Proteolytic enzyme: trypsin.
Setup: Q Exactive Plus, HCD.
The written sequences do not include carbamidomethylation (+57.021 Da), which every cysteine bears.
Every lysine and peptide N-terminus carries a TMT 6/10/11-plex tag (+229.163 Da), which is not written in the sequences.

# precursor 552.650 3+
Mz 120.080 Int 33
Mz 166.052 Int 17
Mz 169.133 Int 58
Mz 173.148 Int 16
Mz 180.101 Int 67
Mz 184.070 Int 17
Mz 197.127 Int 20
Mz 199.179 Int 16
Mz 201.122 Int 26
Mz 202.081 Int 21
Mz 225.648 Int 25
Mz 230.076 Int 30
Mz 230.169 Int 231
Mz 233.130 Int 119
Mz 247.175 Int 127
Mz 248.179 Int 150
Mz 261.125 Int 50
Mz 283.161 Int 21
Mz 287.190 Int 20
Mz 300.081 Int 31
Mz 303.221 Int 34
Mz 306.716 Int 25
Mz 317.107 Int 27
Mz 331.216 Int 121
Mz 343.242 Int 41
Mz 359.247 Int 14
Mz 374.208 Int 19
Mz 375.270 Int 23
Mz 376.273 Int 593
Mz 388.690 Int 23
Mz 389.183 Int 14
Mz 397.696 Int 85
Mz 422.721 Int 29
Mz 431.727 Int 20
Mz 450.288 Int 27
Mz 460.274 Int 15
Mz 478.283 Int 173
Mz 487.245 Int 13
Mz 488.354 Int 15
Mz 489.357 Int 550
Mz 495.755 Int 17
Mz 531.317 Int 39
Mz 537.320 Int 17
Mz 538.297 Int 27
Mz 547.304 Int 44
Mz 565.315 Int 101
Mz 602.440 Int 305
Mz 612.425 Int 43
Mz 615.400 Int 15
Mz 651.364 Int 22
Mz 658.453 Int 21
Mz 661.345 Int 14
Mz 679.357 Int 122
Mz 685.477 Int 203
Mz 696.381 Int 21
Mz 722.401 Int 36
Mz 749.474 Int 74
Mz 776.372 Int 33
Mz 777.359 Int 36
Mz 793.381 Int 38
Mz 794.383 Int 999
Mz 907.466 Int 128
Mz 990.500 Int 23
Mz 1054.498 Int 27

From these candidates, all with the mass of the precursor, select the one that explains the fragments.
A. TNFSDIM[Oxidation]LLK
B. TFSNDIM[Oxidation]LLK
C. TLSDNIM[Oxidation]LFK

B

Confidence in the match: very high
What each peak is: 120.080 imm(F) | 184.070 int SN-H2O | 202.081 int SN | 230.076 int ND | 230.169 tag ion | 233.130 int IM[Oxidation]-CO | 261.125 int IM[Oxidation] | 303.221 a1 | 317.107 int SND | 331.216 b1 | 359.247 y1-NH3 | 374.208 int IM[Oxidation]L | 376.273 y1 | 450.288 a2 | 460.274 b2-H2O | 478.283 b2 | 489.357 y2 | 531.317 precursor-CH4SO^3+ | 537.320 a3 | 547.304 b3-H2O | 565.315 b3 | 602.440 y3 | 651.364 a4 | 661.345 b4-H2O | 679.357 b4 | 685.477 y4-CH4SO | 749.474 y4 | 776.372 b5-H2O | 777.359 b5-NH3 | 794.383 b5 | 907.466 b6 | 990.500 b7-CH4SO | 1054.498 b7